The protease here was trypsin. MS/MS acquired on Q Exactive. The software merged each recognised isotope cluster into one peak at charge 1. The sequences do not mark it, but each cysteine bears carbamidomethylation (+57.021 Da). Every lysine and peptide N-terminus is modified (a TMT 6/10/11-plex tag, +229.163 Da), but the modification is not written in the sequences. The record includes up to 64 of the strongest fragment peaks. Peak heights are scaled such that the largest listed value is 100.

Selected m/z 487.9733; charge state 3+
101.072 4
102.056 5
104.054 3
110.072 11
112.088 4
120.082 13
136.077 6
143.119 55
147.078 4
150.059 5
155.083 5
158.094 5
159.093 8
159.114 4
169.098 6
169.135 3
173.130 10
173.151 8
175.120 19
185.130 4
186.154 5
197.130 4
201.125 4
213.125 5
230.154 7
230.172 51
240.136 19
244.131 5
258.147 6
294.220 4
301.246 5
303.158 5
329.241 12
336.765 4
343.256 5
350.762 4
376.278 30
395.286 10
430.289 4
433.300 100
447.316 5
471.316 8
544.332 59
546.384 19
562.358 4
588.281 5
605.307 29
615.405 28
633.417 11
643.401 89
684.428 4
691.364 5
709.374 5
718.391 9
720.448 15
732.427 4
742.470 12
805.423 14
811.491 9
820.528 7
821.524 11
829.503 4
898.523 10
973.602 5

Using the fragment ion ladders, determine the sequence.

Neutral mass 1460.898 Da (precursor m/z 487.9733, 3+).

Take water plus a proton (19.018) as the start and read the y series from the C-terminus:
y1 376.278: +357.260 = K(+229.16)
y2 433.300: +57.022 = G
y3 546.384: +113.084 = L/I
y4 633.417: +87.033 = S
y5 720.448: +87.031 = S
Delta (MH+ - last y): 741.46 = a gap, left open

The b ladder begins at 1.007 (a proton) and is read from the N-terminus:
b1 329.241: +328.234 = V with the terminal +229.16
b2 430.289: +101.048 = T
b 544.332: +114.043 = tentatively N, or G + G
b 643.401: +99.069 = V
b 742.470: +99.069 = V
b 829.503: +87.033 = S

Combined: VT<114.043>VVSSLGK. These steps give only the mass of each gap. Leu and Ile weigh the same, so both are written L.

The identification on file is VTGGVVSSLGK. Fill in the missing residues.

- GG: calculated 114.043, observed 114.043
Its calculated mass is 1460.897 Da, and the precursor gives 1460.898.

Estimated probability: 99%
Ions assigned:
y_1 376.278
y_2 433.300
y_3 546.384
y_4 633.417
y_5 720.448
b_1 329.241
b_2 430.289
b_4 544.332
b_5 643.401
b_6 742.470
b_7 829.503
y_4-H2O 615.405
b_7-H2O 811.491
b_8-H2O 898.523
a_1 301.246
internal SL-CO 173.130
internal SL 201.125
internal SLG-H2O 240.136
internal SLG 258.147
cleaved tag 230.172